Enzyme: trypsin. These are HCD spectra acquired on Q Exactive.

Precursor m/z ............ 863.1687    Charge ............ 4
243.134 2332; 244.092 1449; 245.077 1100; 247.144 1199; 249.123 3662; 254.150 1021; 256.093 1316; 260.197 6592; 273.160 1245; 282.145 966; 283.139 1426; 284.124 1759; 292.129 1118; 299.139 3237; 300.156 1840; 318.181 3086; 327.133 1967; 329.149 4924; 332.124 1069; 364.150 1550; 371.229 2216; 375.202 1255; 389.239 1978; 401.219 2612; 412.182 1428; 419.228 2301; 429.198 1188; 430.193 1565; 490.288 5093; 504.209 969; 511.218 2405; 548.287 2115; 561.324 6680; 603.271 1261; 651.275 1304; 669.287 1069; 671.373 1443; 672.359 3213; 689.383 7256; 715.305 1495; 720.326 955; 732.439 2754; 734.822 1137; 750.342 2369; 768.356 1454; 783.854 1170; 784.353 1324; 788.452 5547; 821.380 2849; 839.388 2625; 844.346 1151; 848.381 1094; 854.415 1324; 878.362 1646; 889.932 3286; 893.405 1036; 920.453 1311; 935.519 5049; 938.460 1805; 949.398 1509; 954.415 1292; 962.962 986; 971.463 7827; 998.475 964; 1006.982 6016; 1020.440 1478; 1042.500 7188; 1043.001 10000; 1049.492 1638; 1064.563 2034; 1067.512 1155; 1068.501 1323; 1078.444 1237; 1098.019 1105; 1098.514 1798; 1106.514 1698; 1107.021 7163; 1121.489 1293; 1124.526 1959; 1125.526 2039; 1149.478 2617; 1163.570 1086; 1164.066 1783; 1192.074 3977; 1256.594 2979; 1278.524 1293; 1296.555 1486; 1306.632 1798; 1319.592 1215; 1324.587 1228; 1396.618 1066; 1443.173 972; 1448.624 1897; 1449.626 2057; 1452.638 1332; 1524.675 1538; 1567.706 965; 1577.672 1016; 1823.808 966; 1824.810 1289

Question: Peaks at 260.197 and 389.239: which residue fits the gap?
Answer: gap=129.042; residue=glutamate (E); residue mass=129.043

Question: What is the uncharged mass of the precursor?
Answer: In daltons, 3448.646, from (m/z − 1.00728) × 4.

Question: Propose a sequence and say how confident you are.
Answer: AVFTFDSAVEGLEAAYAREENDEFVQATEIK
Chance of being right: 0.99
Runners-up: none

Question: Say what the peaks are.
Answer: 260.197 is y2, 389.239 is y3, 490.288 is y4, 561.324 is y5, 689.383 is y6, 788.452 is y7, 935.519 is y8, 1064.563 is y9, 854.415 is y14²⁺, 889.932 is y15²⁺, 971.463 is y16²⁺, 1006.982 is y17²⁺, 1042.500 is y18²⁺, 1107.021 is y19²⁺, 1163.570 is y20²⁺, 1192.074 is y21²⁺, 1256.594 is y22²⁺, 318.181 is b3, 419.228 is b4, 768.356 is b7, 839.388 is b8, 938.460 is b9, 1067.512 is b10, 1124.526 is b11, 371.229 is y3-H2O, 671.373 is y6-H2O, 672.359 is y6-NH3, 998.475 is y17-NH3²⁺, 1098.019 is y19-H2O²⁺, 1098.514 is y19-NH3²⁺, 401.219 is b4-H2O, 548.287 is b5-H2O, 750.342 is b7-H2O, 821.380 is b8-H2O, 920.453 is b9-H2O, 1049.492 is b10-H2O, 1106.514 is b11-H2O, 243.134 is internal LE, 244.092 is internal EN, 245.077 is internal DE, 247.144 is internal VF, 249.123 is internal FT, 282.145 is internal AVE-H2O, 300.156 is internal AVE, 364.150 is internal TFD, 375.202 is internal FVQ, 429.198 is internal EGLE, 430.193 is internal QATE, 511.218 is internal FTFD, 1043.001 is y18²⁺+i, 1125.526 is b11+i, 1164.066 is y20²⁺+i